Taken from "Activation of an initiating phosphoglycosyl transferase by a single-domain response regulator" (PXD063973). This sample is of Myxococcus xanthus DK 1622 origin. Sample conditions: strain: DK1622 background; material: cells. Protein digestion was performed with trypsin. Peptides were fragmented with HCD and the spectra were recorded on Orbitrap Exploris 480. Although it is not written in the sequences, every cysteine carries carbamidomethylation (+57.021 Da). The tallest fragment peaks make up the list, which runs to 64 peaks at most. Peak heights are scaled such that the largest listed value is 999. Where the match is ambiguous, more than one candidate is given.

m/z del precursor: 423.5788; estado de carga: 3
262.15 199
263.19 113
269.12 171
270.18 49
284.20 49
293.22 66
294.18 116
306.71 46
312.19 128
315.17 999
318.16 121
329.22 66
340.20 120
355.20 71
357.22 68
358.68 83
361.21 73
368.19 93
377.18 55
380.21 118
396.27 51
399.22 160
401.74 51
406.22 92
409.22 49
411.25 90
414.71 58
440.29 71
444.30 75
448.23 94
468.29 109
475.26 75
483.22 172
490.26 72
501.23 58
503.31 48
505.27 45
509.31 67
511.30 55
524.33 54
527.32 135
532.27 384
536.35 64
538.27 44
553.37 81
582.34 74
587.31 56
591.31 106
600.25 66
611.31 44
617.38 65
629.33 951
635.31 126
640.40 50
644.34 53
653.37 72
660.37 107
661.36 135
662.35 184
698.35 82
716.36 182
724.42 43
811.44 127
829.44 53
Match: LKPTLSPGNVDK
How sure: confident
PTMs: none
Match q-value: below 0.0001
Organism: Myxococcus xanthus
Observed mass: 1267.715 Da
Order taken from the database: L1-T4, V10-K12
Annotation: y3 at 361.21 | y4 at 475.26 | y5 at 532.27 | y6 at 629.33 | y6^2+ at 315.17 | y7 at 716.36 | y7^2+ at 358.68 | y8 at 829.44 | b4 at 440.29 | b5 at 553.37 | b6 at 640.40 | y6-H2O at 611.31 | y7-H2O at 698.35 | y8-H2O at 811.44 | y8-H2O^2+ at 406.22 | y10-H2O^2+ at 505.27 | b5-NH3 at 536.35 | internal PGN at 269.12 | internal LSPG at 355.20 | internal PGNV at 368.19 | internal PTLS at 399.22 | internal PGNVD at 483.22
Likely co-fragmented peptide: EQTVSAELVHR (3+, m/z 423.56): y3 at 411.25 | y4 at 524.33 | y5 at 653.37 | y6 at 724.42